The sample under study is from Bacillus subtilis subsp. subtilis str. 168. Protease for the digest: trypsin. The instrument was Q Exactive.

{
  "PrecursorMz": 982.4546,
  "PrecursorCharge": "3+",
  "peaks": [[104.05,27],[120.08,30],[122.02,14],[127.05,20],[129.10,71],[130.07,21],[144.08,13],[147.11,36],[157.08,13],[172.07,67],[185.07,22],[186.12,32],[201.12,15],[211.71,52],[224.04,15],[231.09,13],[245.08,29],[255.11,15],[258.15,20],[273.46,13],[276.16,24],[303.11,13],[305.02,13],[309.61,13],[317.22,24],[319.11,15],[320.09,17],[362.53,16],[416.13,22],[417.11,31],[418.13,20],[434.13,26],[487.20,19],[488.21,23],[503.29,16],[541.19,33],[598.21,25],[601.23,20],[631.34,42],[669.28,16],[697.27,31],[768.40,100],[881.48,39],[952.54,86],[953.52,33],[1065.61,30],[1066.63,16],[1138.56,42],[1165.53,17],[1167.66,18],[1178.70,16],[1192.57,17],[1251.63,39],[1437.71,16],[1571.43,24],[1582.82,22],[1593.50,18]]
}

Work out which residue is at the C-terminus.
The residue is lysine (K).

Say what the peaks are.
147.11 -> y1 +K, 276.16 -> y2 +E, 503.29 -> y4 +NI, 631.34 -> y5 +Q, 768.40 -> y6 +H, 881.48 -> y7 +I, 952.54 -> y8 +A, 1065.61 -> y9 +L, 1178.70 -> y10 +L, 1582.82 -> y14, 172.07 -> b2 +NG, 319.11 -> b3 +M[Oxidation], 434.13 -> b4 +D, 129.10 -> y1-H2O, 258.15 -> y2-H2O, 255.11 -> b3-CH4SO, 416.13 -> b4-H2O, 417.11 -> b4-NH3, 601.23 -> b6-NH3, 144.08 -> a2, 245.08 -> int DE, 320.09 -> int GM[Oxidation]D, 104.05 -> Imm-M

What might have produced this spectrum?
NGM[Oxidation]DLADEVGDETTGDMLLAIHQNIEK
Assignment confidence: near certain

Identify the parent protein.
General stress protein 20U (dps, P80879), residues 109 to 135.